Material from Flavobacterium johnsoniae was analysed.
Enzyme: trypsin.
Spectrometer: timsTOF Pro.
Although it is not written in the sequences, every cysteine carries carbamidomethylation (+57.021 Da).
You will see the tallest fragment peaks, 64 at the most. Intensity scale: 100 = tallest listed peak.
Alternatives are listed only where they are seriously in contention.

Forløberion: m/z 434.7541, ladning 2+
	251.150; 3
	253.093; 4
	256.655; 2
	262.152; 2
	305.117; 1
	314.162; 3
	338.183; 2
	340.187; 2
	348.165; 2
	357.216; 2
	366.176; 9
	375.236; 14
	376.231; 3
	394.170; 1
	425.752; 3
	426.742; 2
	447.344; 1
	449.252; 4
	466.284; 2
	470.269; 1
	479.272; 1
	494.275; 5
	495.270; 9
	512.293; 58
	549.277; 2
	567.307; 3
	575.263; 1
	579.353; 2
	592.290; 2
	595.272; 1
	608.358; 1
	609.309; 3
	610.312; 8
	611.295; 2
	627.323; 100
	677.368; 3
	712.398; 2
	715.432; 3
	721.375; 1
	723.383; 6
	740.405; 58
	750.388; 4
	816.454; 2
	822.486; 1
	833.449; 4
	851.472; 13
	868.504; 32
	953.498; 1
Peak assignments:
int. HL 251.150
int. N(deam)H 253.093
y4++ 256.655
y2 262.152
y5++ 314.162
int. HLS 338.183
b3-NH3 340.187
b3 357.216
int. IN(deam)H 366.176
y3 375.236
prec-H2O++ 425.752
b4 494.275
y4-NH3 495.270
y4 512.293
y5-H2O 609.309
y5 627.323
b6-NH3 677.368
y6-NH3 723.383
y6 740.405
prec 868.504
Best candidate: KIN(deam)HLSR
How sure: secure, 99%
PTMs: deamidation on N3; Precursor mass error: +1.1 ppm; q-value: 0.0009; Protein match: Large ribosomal subunit protein bL17 (rplQ, A5FN14); Location: 6-12; Taxon: Flavobacterium johnsoniae; Observed mass: 867.494 Da; Stretches of unproven order: S6-R7